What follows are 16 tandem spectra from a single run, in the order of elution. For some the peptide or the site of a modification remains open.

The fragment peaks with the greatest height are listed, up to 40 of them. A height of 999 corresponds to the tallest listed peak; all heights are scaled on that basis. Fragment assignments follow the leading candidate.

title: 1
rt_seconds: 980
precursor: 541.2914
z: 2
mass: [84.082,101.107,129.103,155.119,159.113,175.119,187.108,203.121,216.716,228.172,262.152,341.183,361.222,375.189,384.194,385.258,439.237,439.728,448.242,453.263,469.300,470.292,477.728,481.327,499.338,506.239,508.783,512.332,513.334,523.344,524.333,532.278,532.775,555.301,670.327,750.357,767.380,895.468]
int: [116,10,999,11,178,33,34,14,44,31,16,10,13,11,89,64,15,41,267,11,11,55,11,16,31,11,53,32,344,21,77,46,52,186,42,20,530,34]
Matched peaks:
ion	m/z
y1 +R	175.12
y2 +S	262.15
y3 +V	361.22
y5 +GH	555.30
y6 +D	670.33
y7 +P	767.38
y7(2+)	384.19
y8 +K	895.47
y8(2+)	448.24
b2 +SV	187.11
y7-NH3	750.36
y7-H2O(2+)	375.19
y8-H2O(2+)	439.24
y8-NH3(2+)	439.73
a2	159.11
parent-NH3(2+)	532.78
int VK	228.17
int KPD	341.18
int PDGHV	506.24
K-NH3 immonium	84.08
K immonium	101.11
Candidate: SVKPDGHVSR
How sure: confident, 99%
Bonds covered: 7 of 9

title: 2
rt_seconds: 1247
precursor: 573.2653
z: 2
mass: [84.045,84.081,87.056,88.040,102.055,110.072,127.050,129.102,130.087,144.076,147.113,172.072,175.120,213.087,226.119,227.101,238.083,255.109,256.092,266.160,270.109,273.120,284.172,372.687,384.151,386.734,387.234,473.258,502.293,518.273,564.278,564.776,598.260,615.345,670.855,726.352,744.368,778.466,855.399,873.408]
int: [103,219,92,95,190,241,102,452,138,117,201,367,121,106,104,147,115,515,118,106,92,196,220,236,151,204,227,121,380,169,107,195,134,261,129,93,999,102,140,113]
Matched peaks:
ion	m/z
y1 +K	147.11
y2 +H	284.17
y4 +SF	518.27
y6 +PE	744.37
y6(2+)	372.69
y7 +E	873.41
b2 +NG	172.07
b3 +T	273.12
y1-H2O	129.10
y1-NH3	130.09
y2-H2O	266.16
y6-H2O	726.35
y7-H2O	855.40
b3-H2O	255.11
b3-NH3	256.09
b4-H2O	384.15
a1	87.06
a2	144.08
int EP	227.10
int PESFH	598.26
E-H2O immonium	84.05
K-NH3 immonium	84.08
E immonium	102.06
H immonium	110.07
Candidate: NGTEPESFHK
How sure: confident, 99%
Bonds covered: 6 of 9

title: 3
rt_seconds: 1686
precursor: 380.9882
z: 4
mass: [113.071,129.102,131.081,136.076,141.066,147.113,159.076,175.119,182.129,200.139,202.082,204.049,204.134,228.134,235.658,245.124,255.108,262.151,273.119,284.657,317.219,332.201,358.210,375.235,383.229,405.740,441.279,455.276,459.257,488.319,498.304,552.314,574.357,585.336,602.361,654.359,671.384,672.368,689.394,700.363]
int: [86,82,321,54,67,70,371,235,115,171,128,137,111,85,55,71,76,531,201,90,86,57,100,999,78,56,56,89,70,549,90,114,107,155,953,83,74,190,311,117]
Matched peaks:
ion	m/z
y1 +R	175.12
b7(2+)	405.74
b8(2+) +V	455.28
y9-NH3(2+)	498.30
Candidate: VRRPVAMVIPARR
How sure: probable, 90%
Bonds covered: 3 of 12
Looks chimeric with: ASNLLSR, 2+, precursor 380.72. Ions: b2 159.08, y2 262.15, b3 273.12, y3 375.24, y4 488.32, y5 602.36, y6 689.39

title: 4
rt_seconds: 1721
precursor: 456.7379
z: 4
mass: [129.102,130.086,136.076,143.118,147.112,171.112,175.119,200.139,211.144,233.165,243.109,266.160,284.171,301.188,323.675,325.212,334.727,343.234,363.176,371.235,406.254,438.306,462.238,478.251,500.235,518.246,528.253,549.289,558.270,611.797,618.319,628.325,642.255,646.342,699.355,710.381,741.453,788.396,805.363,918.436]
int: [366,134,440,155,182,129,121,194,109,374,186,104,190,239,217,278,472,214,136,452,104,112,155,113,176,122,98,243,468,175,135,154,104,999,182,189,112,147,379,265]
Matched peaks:
ion	m/z
y1 +K	147.11
y2 +H	284.17
y4 +GH	478.25
y5 +A	549.29
y6 +P	646.34
y6(2+)	323.68
b6	788.40
y1-H2O	129.10
y1-NH3	130.09
y2-H2O	266.16
a2	233.17
int PAGH	363.18
int PAGHH	500.24
int ERQN	528.25
Y immonium	136.08
Candidate: FLERQNYNIPAGHHK
How sure: probable, 90%
Bonds covered: 6 of 14

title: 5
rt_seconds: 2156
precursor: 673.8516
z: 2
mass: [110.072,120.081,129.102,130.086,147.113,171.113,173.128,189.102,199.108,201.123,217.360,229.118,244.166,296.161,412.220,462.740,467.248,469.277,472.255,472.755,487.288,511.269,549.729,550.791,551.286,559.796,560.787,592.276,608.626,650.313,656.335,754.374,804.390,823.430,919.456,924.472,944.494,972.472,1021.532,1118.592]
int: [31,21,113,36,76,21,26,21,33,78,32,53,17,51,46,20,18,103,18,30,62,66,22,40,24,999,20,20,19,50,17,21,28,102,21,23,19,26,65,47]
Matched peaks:
ion	m/z
y1 +K	147.11
y5	469.28
y8 +PQE	823.43
y8(2+)	412.22
y9 +T	924.47
y9(2+)	462.74
y10 +P	1021.53
y10(2+)	511.27
y11 +P	1118.59
y11(2+)	559.80
b2 +VE	229.12
y1-H2O	129.10
y1-NH3	130.09
y11-H2O(2+)	550.79
y11-NH3(2+)	551.29
a2	201.12
int PT-CO	171.11
int PT	199.11
int PPT	296.16
int PPTPQE	650.31
Candidate: VEPPTPQEPGPAK
How sure: confident, 99%
Bonds covered: 6 of 12

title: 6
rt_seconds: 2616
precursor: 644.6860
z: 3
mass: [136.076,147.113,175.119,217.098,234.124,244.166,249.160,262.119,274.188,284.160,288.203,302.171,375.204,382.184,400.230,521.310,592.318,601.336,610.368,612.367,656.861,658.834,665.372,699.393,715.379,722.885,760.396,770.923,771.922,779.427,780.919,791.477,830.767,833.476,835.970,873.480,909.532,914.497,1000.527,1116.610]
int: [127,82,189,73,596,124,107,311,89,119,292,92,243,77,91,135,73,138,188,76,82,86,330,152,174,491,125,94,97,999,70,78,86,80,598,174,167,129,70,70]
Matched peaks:
ion	m/z
y1 +K	147.11
y12(2+)	665.37
y13(2+) +D	722.89
y14(2+) +L	779.43
y15(2+) +I	835.97
b2 +NF	262.12
b3 +I	375.20
y12-NH3(2+)	656.86
a2	234.12
Candidate: NFILDQTNVSAAAQRRK
How sure: probable, 90%
Bonds covered: 5 of 16
Looks chimeric with: TSLILNKDDIR, 2+, precursor 644.37. Ions: y1 175.12, y2 288.20, b3 302.17, y6 760.40, y7 873.48, b9 1000.53

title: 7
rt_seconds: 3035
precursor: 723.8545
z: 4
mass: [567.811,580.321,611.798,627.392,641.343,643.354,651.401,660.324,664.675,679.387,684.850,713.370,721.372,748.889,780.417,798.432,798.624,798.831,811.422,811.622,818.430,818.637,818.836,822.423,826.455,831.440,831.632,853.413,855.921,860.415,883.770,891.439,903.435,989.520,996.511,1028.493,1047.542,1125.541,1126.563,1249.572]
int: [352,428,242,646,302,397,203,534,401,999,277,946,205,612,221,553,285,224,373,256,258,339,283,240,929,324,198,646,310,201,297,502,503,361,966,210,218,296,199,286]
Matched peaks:
ion	m/z
y6	627.39
y13(2+)	567.81
y14(2+) +F	641.34
y15(2+) +S	684.85
y16(2+) +G	713.37
y17(2+) +A	748.89
y18(2+) +F	822.42
y22(3+)	664.68
y27(3+)	860.42
y28(3+) +E	903.44
b12	1249.57
Candidate: AIEMERGNFGGSFAGSFGGAGGHAPGVARK
How sure: probable, 90%
Bonds covered: 10 of 29

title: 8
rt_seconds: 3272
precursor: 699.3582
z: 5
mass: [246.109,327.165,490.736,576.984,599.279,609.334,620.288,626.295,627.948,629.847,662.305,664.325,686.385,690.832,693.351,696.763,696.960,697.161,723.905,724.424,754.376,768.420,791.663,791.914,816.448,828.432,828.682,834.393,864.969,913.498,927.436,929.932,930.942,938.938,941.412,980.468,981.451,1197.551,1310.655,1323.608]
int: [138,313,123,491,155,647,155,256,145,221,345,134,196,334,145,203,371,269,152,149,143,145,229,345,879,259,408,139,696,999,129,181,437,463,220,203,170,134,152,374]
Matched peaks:
ion	m/z
y11(2+)	629.85
y12(2+) +L	686.39
y14(2+) +PY	816.45
y15(2+) +P	864.97
y15(3+)	576.98
y16(2+) +P	913.50
y16(3+)	609.33
b3 +SAS	246.11
b16(2+)	834.39
b4-H2O	327.17
Candidate: SASVPQEKPSSPEVEDPPPYLSGDELLGRQRK
How sure: possible, 60%
Alternative assignments: anything else [possible, 40%]

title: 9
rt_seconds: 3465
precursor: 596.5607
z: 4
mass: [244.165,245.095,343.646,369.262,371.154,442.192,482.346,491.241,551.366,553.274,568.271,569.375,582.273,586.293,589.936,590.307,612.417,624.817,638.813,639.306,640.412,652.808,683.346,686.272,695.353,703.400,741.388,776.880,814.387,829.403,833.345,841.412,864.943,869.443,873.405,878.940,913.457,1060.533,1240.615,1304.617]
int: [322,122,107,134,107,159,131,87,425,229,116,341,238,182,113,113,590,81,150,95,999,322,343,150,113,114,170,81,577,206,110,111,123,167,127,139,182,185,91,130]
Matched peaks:
ion	m/z
y4	491.24
y5 +V	590.31
y6 +L	703.40
b10(2+)	582.27
b11(2+) +L	638.81
b12(2+) +L	695.35
b13(2+) +Y	776.88
b6-H2O	683.35
Candidate: SQITRDHMGHLLYQLVQSEK
How sure: probable, 90%
Bonds covered: 7 of 19

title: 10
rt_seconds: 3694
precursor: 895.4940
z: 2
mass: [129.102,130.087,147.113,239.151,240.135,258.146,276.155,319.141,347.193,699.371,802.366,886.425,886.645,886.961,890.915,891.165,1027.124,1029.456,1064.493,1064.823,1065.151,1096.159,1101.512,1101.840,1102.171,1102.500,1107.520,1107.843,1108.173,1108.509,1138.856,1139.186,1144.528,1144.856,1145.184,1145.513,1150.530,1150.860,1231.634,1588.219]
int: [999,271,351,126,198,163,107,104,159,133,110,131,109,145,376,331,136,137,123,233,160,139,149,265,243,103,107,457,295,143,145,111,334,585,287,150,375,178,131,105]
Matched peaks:
ion	m/z
y1 +K	147.11
b12(2+)	699.37
y1-H2O	129.10
y1-NH3	130.09
Candidate: NRLQSLEAIEKDFVK
How sure: possible, 60%
Alternative assignments: anything else [possible, 40%]

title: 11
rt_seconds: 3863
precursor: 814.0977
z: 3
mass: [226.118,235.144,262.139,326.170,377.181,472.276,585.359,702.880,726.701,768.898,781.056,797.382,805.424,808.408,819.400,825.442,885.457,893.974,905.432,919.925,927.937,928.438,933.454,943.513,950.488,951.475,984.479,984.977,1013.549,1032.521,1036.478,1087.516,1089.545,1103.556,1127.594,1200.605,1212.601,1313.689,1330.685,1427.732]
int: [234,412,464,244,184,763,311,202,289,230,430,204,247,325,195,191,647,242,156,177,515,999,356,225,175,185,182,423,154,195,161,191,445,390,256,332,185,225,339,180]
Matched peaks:
ion	m/z
y7	885.46
y8 +K	1013.55
y9 +N	1127.59
b8	1087.52
b9 +L	1200.61
b10 +L	1313.69
b11 +N	1427.73
b13-NH3(2+)	805.42
Candidate: EFVRQYYTLLNKAPEYLHR
How sure: probable, 90%
Bonds covered: 5 of 18

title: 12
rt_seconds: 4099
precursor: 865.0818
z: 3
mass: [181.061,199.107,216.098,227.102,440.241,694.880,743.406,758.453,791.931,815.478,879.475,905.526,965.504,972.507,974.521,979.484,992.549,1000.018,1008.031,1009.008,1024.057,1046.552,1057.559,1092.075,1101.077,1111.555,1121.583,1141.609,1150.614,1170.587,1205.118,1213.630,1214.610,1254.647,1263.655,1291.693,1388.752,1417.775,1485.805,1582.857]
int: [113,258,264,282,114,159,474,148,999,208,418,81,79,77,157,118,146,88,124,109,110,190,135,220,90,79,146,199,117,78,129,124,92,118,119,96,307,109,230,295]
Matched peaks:
ion	m/z
y7	879.48
y7(2+)	440.24
y9 +TM	1111.56
b11	979.48
y7-CH4SO	815.48
Candidate: KGPPLGGGEGETESADTMPFVM[+15.9949]LTR
How sure: possible, 60%
Alternative assignments: anything else [possible, 40%]
Looks chimeric with: SQPEPSPVLSQLSQRQQHQTQAVSVPPPGLESFSSLAKPR, 5+, precursor 865.46. Ions: b2 216.10, y7 758.45, y8 905.53, y9 992.55, b12 1263.66, y12 1291.69, y13 1388.75, y14 1485.81, y15 1582.86

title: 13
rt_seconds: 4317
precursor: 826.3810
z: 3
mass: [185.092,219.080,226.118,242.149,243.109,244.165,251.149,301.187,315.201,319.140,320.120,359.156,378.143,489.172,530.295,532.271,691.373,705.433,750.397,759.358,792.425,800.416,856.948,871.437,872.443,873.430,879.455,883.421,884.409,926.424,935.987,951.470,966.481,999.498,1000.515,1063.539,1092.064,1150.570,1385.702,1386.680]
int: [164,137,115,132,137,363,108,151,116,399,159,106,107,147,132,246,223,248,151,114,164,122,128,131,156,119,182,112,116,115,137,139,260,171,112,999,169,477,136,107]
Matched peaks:
ion	m/z
y7	691.37
y8 +T	792.43
y9 +S	879.46
y10 +S	966.48
y11 +P	1063.54
y11(2+)	532.27
y12 +S	1150.57
b4	489.17
a2	219.08
int PSSS	359.16
Candidate: DMNQPSSSFFSVSPSSTSSATVAR
How sure: probable, 90%
Bonds covered: 7 of 23
Looks chimeric with: NGFIQSLKDDPSQSANVLGEAQKLNDSQAPK, 4+, precursor 825.67. Ions: y2 244.17, y3 315.20, b3 319.14, y5 530.30, y7 759.36, y8 872.44, y13 1385.70

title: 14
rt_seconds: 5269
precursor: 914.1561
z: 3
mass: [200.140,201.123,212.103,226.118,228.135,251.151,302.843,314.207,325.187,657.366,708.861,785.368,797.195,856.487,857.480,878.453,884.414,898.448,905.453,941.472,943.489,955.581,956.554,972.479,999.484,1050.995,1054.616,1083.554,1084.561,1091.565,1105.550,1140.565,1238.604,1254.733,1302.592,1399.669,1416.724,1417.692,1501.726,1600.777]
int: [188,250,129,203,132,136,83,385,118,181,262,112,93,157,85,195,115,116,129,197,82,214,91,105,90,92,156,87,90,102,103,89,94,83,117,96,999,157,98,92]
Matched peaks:
ion	m/z
y5	657.37
y7 +AK	856.49
y8 +V	955.58
y9 +V	1054.62
y11 +TV	1254.73
b12	1302.59
b15-H2O(2+)	785.37
Candidate: VDGDALMKDVEEIATVVVAKPRQEK
How sure: probable, 90%
Bonds covered: 6 of 24

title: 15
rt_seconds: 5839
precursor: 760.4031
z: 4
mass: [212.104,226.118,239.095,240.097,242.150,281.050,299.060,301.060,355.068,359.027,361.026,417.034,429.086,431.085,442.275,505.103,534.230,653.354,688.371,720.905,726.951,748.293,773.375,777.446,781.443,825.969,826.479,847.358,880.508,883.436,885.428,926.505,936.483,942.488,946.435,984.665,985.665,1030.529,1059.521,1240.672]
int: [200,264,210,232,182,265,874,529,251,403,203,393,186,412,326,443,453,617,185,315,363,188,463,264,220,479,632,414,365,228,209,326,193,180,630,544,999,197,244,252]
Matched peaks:
ion	m/z
y5	653.35
y6 +K	781.44
y7 +V	880.51
y10 +FNV	1240.67
y12(2+) +SL	720.91
y13(2+) +L	777.45
y14(2+) +P	825.97
y16(2+) +SN	926.51
b6	748.29
b7 +V	847.36
b8 +V	946.44
b9 +L	1059.52
Candidate: [+42.0106]-MEGMKEVVLQSNPLSLFNVVKPLHMR
How sure: probable, 90%
Bonds covered: 12 of 25

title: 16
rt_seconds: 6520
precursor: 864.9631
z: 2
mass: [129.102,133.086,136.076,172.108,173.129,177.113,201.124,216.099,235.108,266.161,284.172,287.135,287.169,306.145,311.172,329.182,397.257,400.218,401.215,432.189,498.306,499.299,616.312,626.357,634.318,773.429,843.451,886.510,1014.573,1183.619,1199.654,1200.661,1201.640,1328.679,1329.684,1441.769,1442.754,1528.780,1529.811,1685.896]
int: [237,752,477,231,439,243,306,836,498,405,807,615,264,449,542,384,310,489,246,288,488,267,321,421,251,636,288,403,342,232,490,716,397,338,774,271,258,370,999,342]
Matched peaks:
ion	m/z
y2 +HK	284.17
y3 +L	397.26
b2 +NT	216.10
b3 +L	329.18
b4 +A	400.22
b11	1201.64
y1-H2O	129.10
y2-H2O	266.16
b3-H2O	311.17
b11-H2O	1183.62
Candidate: NTLAAKDAIM[+15.9949]RMLHK
How sure: possible, 50%
Alternative assignments: NTLAAKDAIMRM[+15.9949]LHK [possible, 40%]
Positional isomers that this scan does not fully resolve.

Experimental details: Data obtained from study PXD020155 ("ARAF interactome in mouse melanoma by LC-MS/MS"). This sample is of Mus musculus origin. Experimental condition: strain: NRAS-mutated mouse melanoma cells; material: cultured melanoma cells; medium: HAM F-12 with 10% fetal bovine serum; extract: anti-ARAF immunoprecipitation, on-bead tryptic digest. Digestion of the proteins employed trypsin. Note that the data were acquired on Q Exactive HF-X with HCD fragmentation.